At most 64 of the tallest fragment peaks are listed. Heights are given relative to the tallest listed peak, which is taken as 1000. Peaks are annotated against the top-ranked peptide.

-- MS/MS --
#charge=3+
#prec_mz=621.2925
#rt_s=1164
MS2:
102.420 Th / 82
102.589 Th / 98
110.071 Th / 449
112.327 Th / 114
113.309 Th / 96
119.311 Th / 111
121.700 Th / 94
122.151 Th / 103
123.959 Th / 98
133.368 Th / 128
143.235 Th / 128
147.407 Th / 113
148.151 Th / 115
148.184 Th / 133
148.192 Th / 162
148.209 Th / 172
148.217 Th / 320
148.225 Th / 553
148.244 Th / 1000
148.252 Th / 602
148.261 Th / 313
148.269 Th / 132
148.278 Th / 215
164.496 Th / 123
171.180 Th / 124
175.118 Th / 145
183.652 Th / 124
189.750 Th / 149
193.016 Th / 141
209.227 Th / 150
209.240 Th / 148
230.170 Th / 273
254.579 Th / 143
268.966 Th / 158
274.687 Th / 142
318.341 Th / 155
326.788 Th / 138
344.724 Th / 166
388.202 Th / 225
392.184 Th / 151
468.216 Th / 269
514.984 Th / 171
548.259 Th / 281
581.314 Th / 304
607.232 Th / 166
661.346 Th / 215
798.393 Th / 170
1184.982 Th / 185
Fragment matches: 110.07 [imm. H], 175.12 [y1], 230.17 [tag ion], 388.20 [b5(2+)], 468.22 [b6(2+)], 548.26 [y4], 581.31 [b3], 661.35 [y5], 798.39 [y6]
Match: (tmt)-STYHGC(cam)EHIC(cam)VNR - 99%
PTMs: a TMT 6/10/11-plex tag on the N-terminus, carbamidomethylation on C6 and carbamidomethylation on C10
Formula: C74[13C]4H121N24[15N]O24S2
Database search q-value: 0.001
Source protein: VWFA domain-containing protein (MATN2, A0ABI7ZMB3)
Location: 614-626
Organism: Felis catus
Neutral mass: 1860.856 Da
Order not fixed by the main ion series: S1-Y3, H4-G5, C10-N12

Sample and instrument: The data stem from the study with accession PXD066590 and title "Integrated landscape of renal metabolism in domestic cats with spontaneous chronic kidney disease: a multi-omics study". Species: Felis catus. Sample conditions: material: kidney medulla. Proteins were proteolysed with trypsin. Note that the instrument was Orbitrap Fusion Lumos.